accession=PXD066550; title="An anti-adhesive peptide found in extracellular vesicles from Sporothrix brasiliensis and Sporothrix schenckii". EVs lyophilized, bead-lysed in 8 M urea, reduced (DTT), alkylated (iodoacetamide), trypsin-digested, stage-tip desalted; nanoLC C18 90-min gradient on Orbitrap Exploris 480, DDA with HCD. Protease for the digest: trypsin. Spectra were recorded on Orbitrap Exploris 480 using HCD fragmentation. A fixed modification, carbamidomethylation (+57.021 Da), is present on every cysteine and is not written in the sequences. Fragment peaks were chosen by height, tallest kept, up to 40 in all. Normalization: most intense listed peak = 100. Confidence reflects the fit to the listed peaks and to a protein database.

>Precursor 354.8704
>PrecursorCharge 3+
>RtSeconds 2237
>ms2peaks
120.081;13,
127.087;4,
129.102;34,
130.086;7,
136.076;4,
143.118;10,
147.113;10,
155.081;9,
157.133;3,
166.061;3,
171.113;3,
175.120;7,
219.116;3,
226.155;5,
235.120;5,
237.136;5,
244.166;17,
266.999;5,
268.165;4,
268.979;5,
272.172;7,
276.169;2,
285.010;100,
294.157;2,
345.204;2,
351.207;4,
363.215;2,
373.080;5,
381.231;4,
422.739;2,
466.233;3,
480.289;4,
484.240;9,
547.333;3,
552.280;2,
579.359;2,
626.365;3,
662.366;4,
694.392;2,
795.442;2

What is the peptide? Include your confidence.
  PGLTDVVHPK [0.99]

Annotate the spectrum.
{"a2": 127.09, "y1-18": 129.10, "y1-17": 130.09, "y1": 147.11, "b2": 155.08, "y2-18": 226.16, "y2": 244.17, "b3": 268.17, "b4-18": 351.21, "y3-18": 363.22, "y3": 381.23, "b5-18": 466.23, "y4": 480.29, "b5": 484.24, "y5": 579.36, "y6": 694.39, "y7": 795.44}

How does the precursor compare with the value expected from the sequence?
Error +2.3 ppm vs. calculated m/z 354.8696.

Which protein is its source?
40S ribosomal protein S6 (RPS6, A0ABP0B6W6, Sporothrix eucalyptigena), residues 122 to 131 (not unique: other genes encoding it, 1).